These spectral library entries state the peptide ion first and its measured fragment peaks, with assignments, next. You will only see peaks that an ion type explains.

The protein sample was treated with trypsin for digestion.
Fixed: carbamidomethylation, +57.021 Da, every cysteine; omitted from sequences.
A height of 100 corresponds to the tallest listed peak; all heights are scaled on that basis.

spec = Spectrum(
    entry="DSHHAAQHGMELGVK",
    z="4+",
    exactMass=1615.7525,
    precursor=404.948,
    peakList=[(104.0555, 36, "M immonium"), (147.1151, 100, "y_1"), (246.1810, 40, "y_2"), (303.2026, 92, "y_3"), (322.1204, 38, "b_3-H2O"), (340.1252, 84, "b_3"), (416.2931, 49, "y_4"), (442.6947, 24, "b_8++"), (449.1893, 44, "a_4"), (471.1960, 95, "b_9++"), (477.1767, 62, "b_4"), (545.3312, 45, "y_5"), (548.2156, 67, "b_5"), (601.2391, 85, "b_11++"), (619.2521, 68, "b_6"), (676.3657, 28, "y_6"), (747.3271, 40, "b_7"), (923.3853, 41, "b_9-H2O")]
)
Confidence: almost certain, 99%